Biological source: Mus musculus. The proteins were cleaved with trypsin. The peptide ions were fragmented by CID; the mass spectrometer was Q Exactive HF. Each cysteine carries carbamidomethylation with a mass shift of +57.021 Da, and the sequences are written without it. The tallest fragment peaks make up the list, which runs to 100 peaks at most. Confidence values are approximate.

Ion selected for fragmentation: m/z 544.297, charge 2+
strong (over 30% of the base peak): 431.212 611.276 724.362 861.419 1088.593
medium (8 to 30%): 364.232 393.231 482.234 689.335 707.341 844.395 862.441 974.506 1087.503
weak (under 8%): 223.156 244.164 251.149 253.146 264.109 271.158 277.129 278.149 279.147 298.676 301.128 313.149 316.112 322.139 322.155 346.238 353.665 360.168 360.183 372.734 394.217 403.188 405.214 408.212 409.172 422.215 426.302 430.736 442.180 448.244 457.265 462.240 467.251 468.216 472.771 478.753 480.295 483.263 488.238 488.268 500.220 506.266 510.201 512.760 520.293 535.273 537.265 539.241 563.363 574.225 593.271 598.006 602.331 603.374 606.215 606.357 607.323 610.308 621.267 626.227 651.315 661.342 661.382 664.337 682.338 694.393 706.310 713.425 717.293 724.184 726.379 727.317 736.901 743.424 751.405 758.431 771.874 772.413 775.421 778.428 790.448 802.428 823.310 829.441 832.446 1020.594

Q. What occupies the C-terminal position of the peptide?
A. Arginine, i.e. R.

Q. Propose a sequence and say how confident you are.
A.
1) IIHLEGSYR (prob. 99%)

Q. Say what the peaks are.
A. 223.156 int. IH-CO, 251.149 int. IH, 364.232 b3, 431.212 y7++, 478.753 y8-H2O++, 482.234 y4, 593.271 y5-H2O, 606.357 b5, 611.276 y5, 707.341 y6-NH3, 724.362 y6, 844.395 y7-NH3, 861.419 y7, 974.506 y8

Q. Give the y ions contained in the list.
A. y4, y5, y6, y7 and y8.

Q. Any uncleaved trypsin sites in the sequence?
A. Missed cleavages: none.

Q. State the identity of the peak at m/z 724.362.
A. The m/z 724.362 peak is y6, meaning the last 6 residues (LEGSYR), charge 1+.

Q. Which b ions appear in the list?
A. b3 and b5.